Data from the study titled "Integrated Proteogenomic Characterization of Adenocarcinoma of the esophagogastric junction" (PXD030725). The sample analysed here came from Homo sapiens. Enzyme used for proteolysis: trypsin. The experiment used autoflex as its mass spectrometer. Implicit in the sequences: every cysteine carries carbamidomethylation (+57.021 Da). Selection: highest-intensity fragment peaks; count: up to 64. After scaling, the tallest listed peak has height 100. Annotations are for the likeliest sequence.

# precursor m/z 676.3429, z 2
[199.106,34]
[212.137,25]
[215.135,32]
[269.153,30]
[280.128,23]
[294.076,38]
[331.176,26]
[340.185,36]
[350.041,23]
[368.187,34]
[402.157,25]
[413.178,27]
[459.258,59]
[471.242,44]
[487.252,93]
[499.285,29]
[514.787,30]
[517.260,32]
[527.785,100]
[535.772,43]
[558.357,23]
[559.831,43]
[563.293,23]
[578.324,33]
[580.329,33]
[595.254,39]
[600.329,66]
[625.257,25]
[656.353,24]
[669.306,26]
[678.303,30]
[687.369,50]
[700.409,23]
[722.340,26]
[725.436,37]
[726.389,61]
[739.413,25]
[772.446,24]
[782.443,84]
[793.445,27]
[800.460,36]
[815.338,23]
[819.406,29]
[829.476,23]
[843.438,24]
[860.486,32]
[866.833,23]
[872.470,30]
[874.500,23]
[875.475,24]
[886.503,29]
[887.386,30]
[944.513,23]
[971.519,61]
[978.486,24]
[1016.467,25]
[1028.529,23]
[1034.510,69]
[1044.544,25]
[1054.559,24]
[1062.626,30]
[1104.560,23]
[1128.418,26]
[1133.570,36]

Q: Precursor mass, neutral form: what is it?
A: First m/z − 1.00728, then × 2: 1350.671 Da.

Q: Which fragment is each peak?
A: 280.13 = y2, 340.19 = b3, 487.25 = b4, 600.33 = b5, 687.37 = b6, 800.46 = b7, 971.52 = b9, 782.44 = b7-H2O, 1054.56 = b10-H2O, 459.26 = a4

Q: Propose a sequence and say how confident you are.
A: LPEFLSLGNTFN (high, 99%)

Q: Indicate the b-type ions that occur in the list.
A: b3, b4, b5, b6, b7 and b9.

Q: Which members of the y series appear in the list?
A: y2.

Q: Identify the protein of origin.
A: Regulator of microtubule dynamics protein 2 (RMDN2, Q96LZ7), residues 39 to 50.